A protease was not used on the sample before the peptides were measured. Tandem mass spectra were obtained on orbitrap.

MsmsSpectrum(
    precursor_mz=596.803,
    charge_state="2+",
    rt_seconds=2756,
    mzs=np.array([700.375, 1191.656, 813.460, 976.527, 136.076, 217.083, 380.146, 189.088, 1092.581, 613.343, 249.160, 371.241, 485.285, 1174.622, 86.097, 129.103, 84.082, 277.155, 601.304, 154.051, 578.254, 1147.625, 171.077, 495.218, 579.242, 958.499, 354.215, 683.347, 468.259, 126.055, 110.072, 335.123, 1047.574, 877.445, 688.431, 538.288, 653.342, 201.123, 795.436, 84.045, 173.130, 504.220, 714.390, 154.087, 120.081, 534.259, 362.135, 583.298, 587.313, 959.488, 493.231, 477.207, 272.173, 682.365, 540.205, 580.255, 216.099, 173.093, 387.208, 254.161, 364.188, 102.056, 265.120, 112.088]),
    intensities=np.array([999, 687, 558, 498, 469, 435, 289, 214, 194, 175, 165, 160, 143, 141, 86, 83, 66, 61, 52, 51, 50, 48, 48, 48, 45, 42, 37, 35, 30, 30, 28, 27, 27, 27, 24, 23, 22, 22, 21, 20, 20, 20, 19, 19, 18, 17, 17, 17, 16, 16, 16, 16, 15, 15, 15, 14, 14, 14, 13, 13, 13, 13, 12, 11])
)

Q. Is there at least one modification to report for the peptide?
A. Nope.

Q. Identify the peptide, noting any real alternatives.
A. SEYLSQNPRV
Posterior probability: 0.99

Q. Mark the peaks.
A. 84.05 imm. E-H2O, 86.10 imm. L/I, 102.06 imm. E, 112.09 imm. R-NH3, 136.08 imm. Y, 173.13 internal LS-CO, 189.09 a2, 201.12 internal LS, 216.10 internal SQ, 217.08 b2, 249.16 internal YL-CO, 254.16 internal PR, 277.16 internal YL, 354.22 y3-NH3, 362.14 b3-H2O, 364.19 internal YLS, 371.24 y3, 380.15 b3, 468.26 y4-NH3, 485.29 y4, 493.23 b4, 613.34 y5, 682.37 y6-H2O, 683.35 y6-NH3, 700.38 y6, 813.46 y7, 976.53 y8

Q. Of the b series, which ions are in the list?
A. b2, b3 and b4.